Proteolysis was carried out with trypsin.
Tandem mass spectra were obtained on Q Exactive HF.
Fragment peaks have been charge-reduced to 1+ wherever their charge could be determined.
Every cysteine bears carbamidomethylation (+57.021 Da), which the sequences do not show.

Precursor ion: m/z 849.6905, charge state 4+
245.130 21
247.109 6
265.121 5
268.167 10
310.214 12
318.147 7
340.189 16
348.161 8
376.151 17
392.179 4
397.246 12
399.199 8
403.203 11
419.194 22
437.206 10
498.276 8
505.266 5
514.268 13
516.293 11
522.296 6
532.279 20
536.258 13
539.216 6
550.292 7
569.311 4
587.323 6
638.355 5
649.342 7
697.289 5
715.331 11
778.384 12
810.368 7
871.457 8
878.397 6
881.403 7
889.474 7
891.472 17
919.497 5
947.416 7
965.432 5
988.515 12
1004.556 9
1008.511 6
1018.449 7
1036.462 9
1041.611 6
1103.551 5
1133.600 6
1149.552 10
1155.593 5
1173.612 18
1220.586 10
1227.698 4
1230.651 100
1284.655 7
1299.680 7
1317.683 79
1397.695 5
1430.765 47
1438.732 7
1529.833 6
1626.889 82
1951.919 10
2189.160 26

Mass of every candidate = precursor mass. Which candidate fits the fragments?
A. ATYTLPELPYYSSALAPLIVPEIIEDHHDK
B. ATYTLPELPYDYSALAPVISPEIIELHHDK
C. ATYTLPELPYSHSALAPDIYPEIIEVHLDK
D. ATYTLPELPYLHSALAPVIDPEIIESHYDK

Result: B, ATYTLPELPYDYSALAPVISPEIIELHHDK. Number of matched b and y ions: 5 for A, 15 for B, 3 for C and 4 for D.

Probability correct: 0.99
What each peak is:
y10: 1230.651
y14: 1626.889
y11: 1317.683
y12: 1430.765
b4-H2O: 419.194
b5-H2O: 532.279
y7: 891.472
internal PYD: 376.151
internal LPE: 340.189
y4: 536.258
y6: 778.384
internal PVI: 310.214
internal PVIS: 397.246
internal PELPYD: 715.331
b4: 437.206
internal APV: 268.167
y8: 1004.556
y3: 399.199
b8-H2O: 871.457
y5: 649.342
b3-H2O: 318.147
y11-H2O: 1299.680
b8: 889.474
b5: 550.292
a5: 522.296
internal PYDY: 539.216
y9: 1133.600
y13: 1529.833
internal TY-H2O: 247.109
internal TY: 265.121
internal PYDYSA: 697.289